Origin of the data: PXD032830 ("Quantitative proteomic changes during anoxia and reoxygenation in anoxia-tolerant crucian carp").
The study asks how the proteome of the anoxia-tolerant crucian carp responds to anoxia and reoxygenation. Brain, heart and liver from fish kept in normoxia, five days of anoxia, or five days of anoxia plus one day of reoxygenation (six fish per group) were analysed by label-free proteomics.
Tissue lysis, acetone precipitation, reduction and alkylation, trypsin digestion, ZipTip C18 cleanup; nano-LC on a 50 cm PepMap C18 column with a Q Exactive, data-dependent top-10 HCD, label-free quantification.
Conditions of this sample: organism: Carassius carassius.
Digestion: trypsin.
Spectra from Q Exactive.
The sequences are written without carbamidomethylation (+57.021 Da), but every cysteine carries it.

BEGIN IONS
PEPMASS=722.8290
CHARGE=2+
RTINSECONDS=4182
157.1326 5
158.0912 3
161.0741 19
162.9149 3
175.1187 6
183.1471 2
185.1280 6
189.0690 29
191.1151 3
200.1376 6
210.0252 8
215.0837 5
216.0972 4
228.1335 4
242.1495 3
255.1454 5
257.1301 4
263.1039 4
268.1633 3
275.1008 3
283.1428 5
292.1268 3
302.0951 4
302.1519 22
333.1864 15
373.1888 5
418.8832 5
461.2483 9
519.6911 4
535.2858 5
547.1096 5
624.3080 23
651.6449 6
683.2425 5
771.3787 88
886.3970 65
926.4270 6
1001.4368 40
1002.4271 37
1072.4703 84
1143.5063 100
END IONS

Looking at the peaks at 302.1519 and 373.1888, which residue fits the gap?
The gap comes to 71.0369. The residue that fits is alanine (A), residue mass 71.0371.

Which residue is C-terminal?
Arginine [R].

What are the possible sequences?
GMIAADDFYQGTR
P(correct): 0.99

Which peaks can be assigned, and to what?
y10	1143.5063
y6	771.3787
y9	1072.4703
y7	886.3970
y8	1001.4368
b2	189.0690
y5	624.3080
b3	302.1519
a2	161.0741
y3	333.1864
y4	461.2483
IA internal	185.1280
y1	175.1187
b4	373.1888
IA-CO internal	157.1326
DF internal	263.1039
ADD internal	302.0951
y1-NH3	158.0912
YQ internal	292.1268

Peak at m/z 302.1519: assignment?
The ion at m/z 302.1519 is b3, corresponding to the first 3 residues (GMI), charge 1+.

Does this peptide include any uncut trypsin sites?
No site was missed.